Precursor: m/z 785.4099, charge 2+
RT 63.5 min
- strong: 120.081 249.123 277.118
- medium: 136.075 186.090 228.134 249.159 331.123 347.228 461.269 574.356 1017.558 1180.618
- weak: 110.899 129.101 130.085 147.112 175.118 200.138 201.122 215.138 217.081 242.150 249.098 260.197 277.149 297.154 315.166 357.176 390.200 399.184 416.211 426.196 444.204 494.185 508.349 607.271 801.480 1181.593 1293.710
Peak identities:
  277.118 b2+
  249.123 a2+
  120.081 immonium F
  136.075 immonium Y
  1017.558 y9+
  574.356 y5+
  461.269 y4+
  1180.618 y10+
  331.123 SEN internal
  228.134 NI internal
  347.228 y3+
  494.185 YSEN internal
  147.112 y1+
  129.101 y1-H2O+
  297.154 LNS-H2O internal
  315.166 LNS internal
  1293.710 y11+
  217.081 SE internal
  390.200 b3+
  200.138 NI-CO internal
  801.480 y7+
  260.197 y2+
  357.176 ENI internal
  201.122 SL internal
  130.085 y1-NH3+
Matches:
1. FEIYSENILNSLK, 0.99
Chemical formula: C72H112N16O23
Calculated mass: 1568.8086 Da
Precursor mass error: -2.1 ppm
Intensity explained: 85%
Cleavages seen: 9 of 12
Order not shown by the fragments: F1-E2, S5-E6, N7-I8

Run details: organism=Homo sapiens. The study examines how intrinsic aging and photoaging change the proteomic composition of the human dermal extracellular matrix. Skin from six donors in two groups (likely young and aged) was sampled at the hip, the inner arm (sun-protected) and the forearm (sun-exposed). Each sample was split into sequential cellular, soluble ECM and insoluble ECM fractions, which were analysed separately. Sample conditions: material: skin, inner arm (sun-protected). The proteins were cleaved with trypsin. The measurements were made on LTQ Orbitrap Velos.